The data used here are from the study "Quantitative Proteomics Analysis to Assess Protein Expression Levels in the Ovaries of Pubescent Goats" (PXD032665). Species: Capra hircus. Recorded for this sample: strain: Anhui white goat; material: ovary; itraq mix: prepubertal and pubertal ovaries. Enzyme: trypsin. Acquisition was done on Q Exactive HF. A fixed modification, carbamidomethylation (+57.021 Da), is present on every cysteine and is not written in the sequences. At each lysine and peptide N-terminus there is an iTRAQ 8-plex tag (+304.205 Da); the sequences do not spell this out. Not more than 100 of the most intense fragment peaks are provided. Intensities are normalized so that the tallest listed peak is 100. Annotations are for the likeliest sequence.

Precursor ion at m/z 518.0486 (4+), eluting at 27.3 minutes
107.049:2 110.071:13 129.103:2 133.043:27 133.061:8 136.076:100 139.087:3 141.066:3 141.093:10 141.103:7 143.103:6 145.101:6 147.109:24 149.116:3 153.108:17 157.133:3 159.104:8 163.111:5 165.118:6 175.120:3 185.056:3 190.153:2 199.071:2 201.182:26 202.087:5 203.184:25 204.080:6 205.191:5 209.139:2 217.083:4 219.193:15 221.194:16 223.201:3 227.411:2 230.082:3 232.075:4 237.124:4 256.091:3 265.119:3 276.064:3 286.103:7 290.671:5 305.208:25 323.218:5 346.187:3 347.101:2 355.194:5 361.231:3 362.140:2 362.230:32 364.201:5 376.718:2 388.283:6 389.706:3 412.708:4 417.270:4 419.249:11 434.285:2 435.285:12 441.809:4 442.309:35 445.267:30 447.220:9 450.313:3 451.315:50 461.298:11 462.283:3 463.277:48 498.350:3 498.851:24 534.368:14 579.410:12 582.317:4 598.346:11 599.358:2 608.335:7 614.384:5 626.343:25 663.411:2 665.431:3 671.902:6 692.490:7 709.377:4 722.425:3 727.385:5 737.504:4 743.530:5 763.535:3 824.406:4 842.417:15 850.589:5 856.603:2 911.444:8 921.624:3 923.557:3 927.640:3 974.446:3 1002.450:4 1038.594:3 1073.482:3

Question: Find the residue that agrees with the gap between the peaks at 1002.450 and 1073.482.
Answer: The residue mass of alanine (A) is 71.037, which matches the gap of 71.032.

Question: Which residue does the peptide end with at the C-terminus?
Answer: K, that is, lysine.

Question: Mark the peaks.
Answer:
| m/z | ion |
|---|---|
| 133.043 | imm(C(cam)) |
| 136.076 | imm(Y) |
| 204.080 | internal-CA-28 |
| 232.075 | internal-CA |
| 237.124 | internal-TY-28 |
| 265.119 | internal-TY |
| 276.064 | internal-DC |
| 305.208 | whole tag |
| 347.101 | internal-DCA |
| 362.230 | b(1) |
| 434.285 | y(1)-17 |
| 435.285 | a(2) |
| 442.309 | y(2)^2 |
| 445.267 | b(2)-18 |
| 451.315 | y(1) |
| 463.277 | b(2) |
| 498.851 | y(3)^2 |
| 534.368 | y(4)^2 |
| 598.346 | a(3) |
| 608.335 | b(3)-18 |
| 614.384 | y(5)^2 |
| 626.343 | b(3) |
| 671.902 | y(6)^2 |
| 709.377 | b(4)-18 |
| 722.425 | y(7)^2 |
| 727.385 | b(4) |
| 824.406 | b(5)-18 |
| 842.417 | b(5) |
| 974.446 | a(6) |
| 1002.450 | b(6) |
| 1073.482 | b(7) |

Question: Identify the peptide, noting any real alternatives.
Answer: GTYTDCAIKK - near certain, 99%

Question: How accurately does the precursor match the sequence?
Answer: We calculate m/z 518.0511, so the error is -4.9 ppm.

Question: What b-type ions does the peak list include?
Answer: b1, b2, b3, b4, b5, b6 and b7.

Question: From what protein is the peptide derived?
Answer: Collagen type VI alpha 2 chain (COL6A2, A0A8C2P5N3), residues 126 to 135; it is shared, with other genes numbering 2.